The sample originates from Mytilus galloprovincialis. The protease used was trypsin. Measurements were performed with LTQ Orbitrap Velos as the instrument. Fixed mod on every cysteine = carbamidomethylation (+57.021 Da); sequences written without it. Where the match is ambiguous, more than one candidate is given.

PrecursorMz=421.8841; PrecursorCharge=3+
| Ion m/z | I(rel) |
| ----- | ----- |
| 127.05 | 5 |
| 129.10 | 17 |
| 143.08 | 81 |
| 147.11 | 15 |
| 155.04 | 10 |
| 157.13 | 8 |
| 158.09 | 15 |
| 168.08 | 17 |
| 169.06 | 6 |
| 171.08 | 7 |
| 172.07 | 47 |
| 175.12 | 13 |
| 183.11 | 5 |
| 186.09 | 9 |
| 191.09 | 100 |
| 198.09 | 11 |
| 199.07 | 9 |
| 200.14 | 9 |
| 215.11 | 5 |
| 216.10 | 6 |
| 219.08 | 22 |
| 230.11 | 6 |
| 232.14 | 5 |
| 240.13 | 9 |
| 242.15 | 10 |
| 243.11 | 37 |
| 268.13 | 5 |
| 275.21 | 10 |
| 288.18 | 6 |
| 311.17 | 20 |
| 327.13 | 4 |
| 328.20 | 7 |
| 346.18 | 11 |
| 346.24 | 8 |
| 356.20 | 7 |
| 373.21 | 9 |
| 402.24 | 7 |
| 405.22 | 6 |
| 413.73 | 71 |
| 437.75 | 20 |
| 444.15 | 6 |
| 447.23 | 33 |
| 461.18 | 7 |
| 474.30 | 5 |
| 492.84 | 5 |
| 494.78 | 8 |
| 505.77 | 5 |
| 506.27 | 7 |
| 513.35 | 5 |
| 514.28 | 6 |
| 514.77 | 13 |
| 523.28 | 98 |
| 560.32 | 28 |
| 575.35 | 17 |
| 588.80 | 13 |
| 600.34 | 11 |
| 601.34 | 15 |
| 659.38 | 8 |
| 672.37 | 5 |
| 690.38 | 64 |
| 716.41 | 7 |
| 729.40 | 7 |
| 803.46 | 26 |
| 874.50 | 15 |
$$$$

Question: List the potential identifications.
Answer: SMGNAIDTQAKK 99%

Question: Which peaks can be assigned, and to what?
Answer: 129.10 y1-H2O, 147.11 y1, 158.09 internal NA-CO, 172.07 internal GN, 186.09 internal NA, 191.09 a2, 200.14 internal AK, 219.08 b2, 230.11 internal TQ, 243.11 internal GNA, 275.21 y2, 288.18 y5^2+, 328.20 internal QAK, 346.24 y3, 356.20 internal GNAI, 402.24 y7^2+, 437.75 y8^2+, 444.15 b5-NH3, 461.18 b5, 474.30 y4, 494.78 y9^2+, 514.28 y10-H2O^2+, 514.77 y10-NH3^2+, 523.28 y10^2+, 575.35 y5, 588.80 y11^2+, 672.37 y6-H2O, 690.38 y6, 803.46 y7, 874.50 y8

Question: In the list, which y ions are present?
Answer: y1, y2, y3, y4, y5, y6, y7, y8, y9, y10 and y11.

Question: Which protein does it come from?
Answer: Malate dehydrogenase (MGAL_10B049307, Q3S892), residues 111 to 122.

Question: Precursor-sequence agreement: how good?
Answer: theoretical_mz=421.8836; error=+1.3 ppm.